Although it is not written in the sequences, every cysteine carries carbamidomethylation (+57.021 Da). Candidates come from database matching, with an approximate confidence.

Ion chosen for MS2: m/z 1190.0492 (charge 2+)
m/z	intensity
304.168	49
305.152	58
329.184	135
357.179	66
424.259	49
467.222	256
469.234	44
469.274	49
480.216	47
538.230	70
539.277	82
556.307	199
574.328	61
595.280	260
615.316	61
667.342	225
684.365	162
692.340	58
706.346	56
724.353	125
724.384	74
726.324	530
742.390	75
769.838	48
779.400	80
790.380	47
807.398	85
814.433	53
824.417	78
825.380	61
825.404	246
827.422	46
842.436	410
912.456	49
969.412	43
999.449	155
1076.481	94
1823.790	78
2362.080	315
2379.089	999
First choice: INTLNQGTPYDYSSVMQYER, very high, 99%
Modified residues: none
Formula: C103H155N27O36S
Matched intensity: 74%
Backbone bonds with an ion: 11 of 19
Measured neutral mass: 2378.084 Da
Residues whose order the peaks leave open: I1-N2, G7-T8, P9-Y12, Y18-R20
Marked peaks:
m/z 2379.089: prec
m/z 726.324: y5
m/z 842.436: b8
m/z 595.280: y4
m/z 467.222: y3
m/z 825.404: y6
m/z 667.342: b6-NH3
m/z 556.307: b5
m/z 684.365: b6
m/z 999.449: y8
m/z 329.184: b3
m/z 724.353: b7-NH3
m/z 1076.481: y18++
m/z 539.277: b5-NH3
m/z 824.417: b8-H2O
m/z 1823.790: y15
m/z 814.433: a8
m/z 424.259: b4-H2O
m/z 969.412: y16++

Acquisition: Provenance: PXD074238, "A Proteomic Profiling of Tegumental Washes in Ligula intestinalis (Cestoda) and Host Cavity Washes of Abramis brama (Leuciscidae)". The study characterises the host–parasite interface between Ligula intestinalis plerocercoids and their fish host, the common bream. Proteomes of tegumental washes from the parasite surface and of body cavity washes from infected and uninfected bream were compared, with each sample run in duplicate. Recorded for this sample: extract: PBS wash with protease inhibitors. The digest was prepared with trypsin. Spectra were acquired on timsTOF Pro.